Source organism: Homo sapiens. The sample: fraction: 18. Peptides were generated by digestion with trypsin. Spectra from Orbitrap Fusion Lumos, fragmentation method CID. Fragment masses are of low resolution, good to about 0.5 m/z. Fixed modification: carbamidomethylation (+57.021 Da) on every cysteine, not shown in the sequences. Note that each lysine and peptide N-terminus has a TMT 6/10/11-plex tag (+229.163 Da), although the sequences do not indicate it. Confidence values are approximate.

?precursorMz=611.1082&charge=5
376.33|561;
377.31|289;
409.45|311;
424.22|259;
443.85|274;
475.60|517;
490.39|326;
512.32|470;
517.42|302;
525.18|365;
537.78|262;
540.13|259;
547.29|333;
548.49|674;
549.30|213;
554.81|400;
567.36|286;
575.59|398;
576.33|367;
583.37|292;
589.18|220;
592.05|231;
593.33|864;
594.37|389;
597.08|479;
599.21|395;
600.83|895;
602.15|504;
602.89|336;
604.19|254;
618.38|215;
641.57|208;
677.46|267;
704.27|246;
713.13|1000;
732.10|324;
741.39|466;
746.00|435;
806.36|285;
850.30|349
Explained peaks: 376.33 y1 +K, 618.38 y3 +NQ, 424.22 y5 2+ +TQ, 677.46 y9 2+, 850.30 b13 2+
Top hit: SLNWSSFVDNTFAEEFTTQNQK - 90%
Precursor mass error: +0.6 ppm; From protein: LIM domain and actin-binding protein 1 (LIMA1, Q9UHB6); Location: 704-725; Measured neutral mass: 3050.505 Da; Order not shown by the fragments: S1-A13, E14-T17, T18-Q19, N20-Q21